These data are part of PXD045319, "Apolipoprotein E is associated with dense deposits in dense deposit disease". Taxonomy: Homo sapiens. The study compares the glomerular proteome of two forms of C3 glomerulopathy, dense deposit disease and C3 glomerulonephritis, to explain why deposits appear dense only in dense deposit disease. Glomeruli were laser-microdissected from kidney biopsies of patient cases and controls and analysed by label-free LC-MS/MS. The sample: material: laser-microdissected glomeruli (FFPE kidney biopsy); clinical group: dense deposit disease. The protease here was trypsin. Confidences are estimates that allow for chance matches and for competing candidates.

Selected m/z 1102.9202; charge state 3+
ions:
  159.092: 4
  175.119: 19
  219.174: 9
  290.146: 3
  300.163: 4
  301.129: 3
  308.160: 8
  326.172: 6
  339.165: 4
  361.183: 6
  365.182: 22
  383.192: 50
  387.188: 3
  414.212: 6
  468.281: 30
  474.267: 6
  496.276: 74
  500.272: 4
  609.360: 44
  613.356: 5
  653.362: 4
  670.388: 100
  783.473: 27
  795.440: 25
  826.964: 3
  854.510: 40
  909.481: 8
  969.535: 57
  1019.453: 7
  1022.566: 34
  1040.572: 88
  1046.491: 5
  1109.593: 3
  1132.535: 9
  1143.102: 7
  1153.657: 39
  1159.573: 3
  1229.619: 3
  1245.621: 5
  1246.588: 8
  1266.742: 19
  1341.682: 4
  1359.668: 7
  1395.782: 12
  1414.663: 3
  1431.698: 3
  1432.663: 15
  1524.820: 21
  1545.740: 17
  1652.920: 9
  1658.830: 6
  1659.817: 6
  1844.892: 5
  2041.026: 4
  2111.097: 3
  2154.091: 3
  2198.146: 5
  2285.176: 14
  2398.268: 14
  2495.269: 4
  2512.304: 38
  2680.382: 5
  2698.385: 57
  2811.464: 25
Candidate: [-17.0265]-QLTGLLWNLSSTDELKEELIADALPVLADR [99%]
Elemental formula: C148H240N36O49; Monoisotopic mass: 3305.7395 Da; Intensity explained: 88%; Organism: Homo sapiens; Measured neutral mass: 3305.739 Da; Order not fixed by the main ion series: Q1-T3, S11-L15, P25-V26
Identified fragments: 159.092 -> Imm-W, 175.119 -> y1, 290.146 -> y2, 301.129 -> internal WN, 308.160 -> b3-18, 326.172 -> b3, 361.183 -> y3, 365.182 -> b4-18, 383.192 -> b4, 387.188 -> internal KEE, 414.212 -> internal LWN, 468.281 -> a5, 474.267 -> y4, 496.276 -> b5, 500.272 -> internal ELKE, 609.360 -> b6, 653.362 -> y6-17, 670.388 -> y6, 783.473 -> y7, 795.440 -> b7, 826.964 -> y15(2+), 854.510 -> y8, 909.481 -> b8, 969.535 -> y9, 1022.566 -> b9, 1040.572 -> y10, 1109.593 -> b10, 1143.102 -> y21(2+), 1153.657 -> y11, 1266.742 -> y12, 1395.782 -> y13, 1524.820 -> y14, 1652.920 -> y15, 2041.026 -> b18, 2154.091 -> b19, 2198.146 -> y20, 2285.176 -> y21, 2398.268 -> y22, 2495.269 -> y23-17, 2512.304 -> y23, 2680.382 -> y24-18, 2698.385 -> y24, 2811.464 -> y25